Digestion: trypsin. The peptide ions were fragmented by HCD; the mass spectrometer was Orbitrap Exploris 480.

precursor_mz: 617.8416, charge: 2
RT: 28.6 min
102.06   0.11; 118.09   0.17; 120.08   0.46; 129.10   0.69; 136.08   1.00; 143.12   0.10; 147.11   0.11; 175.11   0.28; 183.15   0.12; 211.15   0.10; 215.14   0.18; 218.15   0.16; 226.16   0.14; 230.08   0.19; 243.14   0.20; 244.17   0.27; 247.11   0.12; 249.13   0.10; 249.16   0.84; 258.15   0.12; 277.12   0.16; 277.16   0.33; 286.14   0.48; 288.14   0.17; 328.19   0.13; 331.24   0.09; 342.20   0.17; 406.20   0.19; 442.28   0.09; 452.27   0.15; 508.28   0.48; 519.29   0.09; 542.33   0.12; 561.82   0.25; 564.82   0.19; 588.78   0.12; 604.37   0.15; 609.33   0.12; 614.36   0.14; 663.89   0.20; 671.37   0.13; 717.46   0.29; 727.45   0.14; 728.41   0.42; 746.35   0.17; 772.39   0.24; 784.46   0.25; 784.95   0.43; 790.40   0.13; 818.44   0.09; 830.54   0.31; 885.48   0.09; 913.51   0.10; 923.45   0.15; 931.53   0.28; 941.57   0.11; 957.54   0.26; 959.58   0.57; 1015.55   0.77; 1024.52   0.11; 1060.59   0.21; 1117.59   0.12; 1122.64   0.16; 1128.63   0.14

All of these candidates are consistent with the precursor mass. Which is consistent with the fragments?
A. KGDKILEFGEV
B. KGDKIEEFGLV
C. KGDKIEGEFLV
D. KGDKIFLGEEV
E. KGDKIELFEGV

(E)
Matches (b and y ions) = 5 for A, 4 for B, 4 for C, 3 for D and 8 for E.

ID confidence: 0.99
Ions assigned:
- 102.06: imm(E)
- 118.09: y1
- 120.08: imm(F)
- 175.11: y2
- 286.14: y3-H2O
- 542.33: b5
- 609.33: p-NH3²⁺
- 671.37: b6
- 784.46: b7
- 913.51: b8-H2O
- 931.53: b8
- 1060.59: b9
- 1117.59: b10
Probable co-eluting peptide: LYEILDKITK, 2+, precursor 618.37. Ions: y1 147.11, b2 277.16, b3 406.20, b4 519.29, y5 604.37, y7 830.54, y8 959.58